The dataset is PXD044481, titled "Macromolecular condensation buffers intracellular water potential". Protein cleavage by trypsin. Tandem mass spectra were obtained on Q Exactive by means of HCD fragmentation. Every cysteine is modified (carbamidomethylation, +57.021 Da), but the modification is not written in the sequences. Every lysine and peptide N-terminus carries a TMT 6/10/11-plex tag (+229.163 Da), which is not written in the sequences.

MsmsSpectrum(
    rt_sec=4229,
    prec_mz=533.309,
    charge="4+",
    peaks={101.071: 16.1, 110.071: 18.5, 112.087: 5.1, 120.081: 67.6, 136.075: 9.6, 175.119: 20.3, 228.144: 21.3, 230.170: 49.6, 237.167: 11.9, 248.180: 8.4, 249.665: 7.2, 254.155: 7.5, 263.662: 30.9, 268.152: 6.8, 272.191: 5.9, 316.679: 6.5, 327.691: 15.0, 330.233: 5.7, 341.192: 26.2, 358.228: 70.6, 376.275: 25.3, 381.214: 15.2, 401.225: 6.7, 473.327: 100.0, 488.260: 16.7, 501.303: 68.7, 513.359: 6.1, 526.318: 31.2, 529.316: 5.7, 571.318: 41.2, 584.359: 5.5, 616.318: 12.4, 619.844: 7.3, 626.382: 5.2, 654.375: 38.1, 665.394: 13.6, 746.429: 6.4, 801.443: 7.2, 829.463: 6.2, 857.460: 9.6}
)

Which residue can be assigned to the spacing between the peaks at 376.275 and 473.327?
The observed gap, 97.052, agrees with the residue mass of proline (P), 97.053.

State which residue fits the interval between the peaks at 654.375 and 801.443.
The spacing of 147.068 matches phenylalanine (F), whose residue mass is 147.068.

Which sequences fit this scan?
QPAQFPSRPPPPQPK (0.99)

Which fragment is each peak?
376.28: y(1) +K, 473.33: y(2) +P, 237.17: y(2) 2+, 665.39: y(10) 2+, 358.23: b(1) +Q, 526.32: b(3) +PA, 654.38: b(4) +Q, 801.44: b(5) +F, 571.32: b(8) 2+ +PSR, 619.84: b(9) 2+ +P, 584.36: y(3)-NH3, 330.23: a(1), 626.38: a(4), 341.19: PSR internal, 488.26: FPSR internal, 101.07: Q immonium, 112.09: R-NH3 immonium, 120.08: F immonium, 230.17: tag ion

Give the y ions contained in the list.
y1, y2 and y10.

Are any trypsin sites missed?
No missed sites.

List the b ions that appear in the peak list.
b1, b3, b4, b5, b8 and b9.